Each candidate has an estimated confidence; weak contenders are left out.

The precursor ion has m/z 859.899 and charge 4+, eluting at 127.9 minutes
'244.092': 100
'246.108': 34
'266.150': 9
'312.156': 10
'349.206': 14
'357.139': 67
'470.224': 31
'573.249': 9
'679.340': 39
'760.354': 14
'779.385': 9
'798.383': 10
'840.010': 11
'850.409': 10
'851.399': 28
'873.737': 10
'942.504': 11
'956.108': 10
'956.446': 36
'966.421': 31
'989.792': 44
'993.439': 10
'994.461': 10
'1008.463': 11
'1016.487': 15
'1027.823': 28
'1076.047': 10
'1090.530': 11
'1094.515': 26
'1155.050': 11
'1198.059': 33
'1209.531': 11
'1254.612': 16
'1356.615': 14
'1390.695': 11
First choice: [+42.0106]-ADQLTDDQISEFKEAFSLFDKDGDGC[+57.0215]ITTK
P(correct): 0.90
Molecular formula: C148H226N36O56S; Theoretical neutral mass: 3435.5664 Da; Explained intensity: 63%; Residues whose order the peaks leave open: A1-Q3, D6-Q8, S10-F12, K13-L18, G23-D24, G25-I27, T28-K30
Identified fragments:
244.092 int. DQ
357.139 b3
989.792 y26 3+
679.340 y6
1198.059 y21 2+
470.224 b4
966.421 y9
851.399 y8
1094.515 y10
1254.612 y22 2+
1016.487 y18 2+
1356.615 y12
349.206 y3
1209.531 y11
956.108 y25 3+

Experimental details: The sample under study is from Arabidopsis thaliana. Sample conditions: material: seedlings; genotype: 35S:GFP-BPM6 overexpression; extract: co-immunoprecipitation. enzyme=trypsin. What were the spectra measured on? Q Exactive.